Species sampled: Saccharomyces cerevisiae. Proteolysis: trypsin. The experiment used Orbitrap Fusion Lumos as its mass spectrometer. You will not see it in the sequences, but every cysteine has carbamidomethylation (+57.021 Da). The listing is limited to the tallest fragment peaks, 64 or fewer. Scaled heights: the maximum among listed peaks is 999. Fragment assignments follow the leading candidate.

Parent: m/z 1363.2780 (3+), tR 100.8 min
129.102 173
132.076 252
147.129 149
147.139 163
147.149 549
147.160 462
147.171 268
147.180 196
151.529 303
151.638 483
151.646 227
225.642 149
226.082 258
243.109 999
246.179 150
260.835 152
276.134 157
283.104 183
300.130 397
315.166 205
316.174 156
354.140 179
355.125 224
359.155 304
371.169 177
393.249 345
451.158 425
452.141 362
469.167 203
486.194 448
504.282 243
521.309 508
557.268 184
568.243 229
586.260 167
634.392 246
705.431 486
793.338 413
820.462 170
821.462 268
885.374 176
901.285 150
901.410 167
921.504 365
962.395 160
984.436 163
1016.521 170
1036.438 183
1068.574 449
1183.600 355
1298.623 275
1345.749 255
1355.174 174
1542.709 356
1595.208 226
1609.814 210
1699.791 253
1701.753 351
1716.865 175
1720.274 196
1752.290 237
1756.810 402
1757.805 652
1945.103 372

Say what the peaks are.
129.102 y1-H2O; 226.082 b2-NH3; 243.109 b2; 246.179 y2; 276.134 int. QF; 283.104 b3-NH3; 300.130 b3; 315.166 int. VTN; 354.140 b4-NH3; 371.169 b4; 393.249 y3; 469.167 b5-NH3; 486.194 b5; 504.282 y4-NH3; 521.309 y4; 568.243 b6-NH3; 634.392 y5; 705.431 y6; 820.462 y7; 901.410 b9; 921.504 y8; 984.436 b10-H2O; 1068.574 y9; 1183.600 y10; 1298.623 y11; 1699.791 y15; 1701.753 y31++; 1752.290 y32++; 1756.810 y16; 1757.805 y16 13C

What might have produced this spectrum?
1) NQGADVTNTTQDNGGDKELEMIGGTNEDDFTDAIQFVK, secure

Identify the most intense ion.
The signal at m/z 243.109 is annotated b2: the first 2 residues (NQ), charge 1+.

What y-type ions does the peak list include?
y2, y3, y4, y5, y6, y7, y8, y9, y10, y11, y15, y16, y31 and y32.

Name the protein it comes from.
Condensin complex subunit 1 (YCS4, Q06156), residues 884 to 921.

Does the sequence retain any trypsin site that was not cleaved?
The peptide has 1, after K17.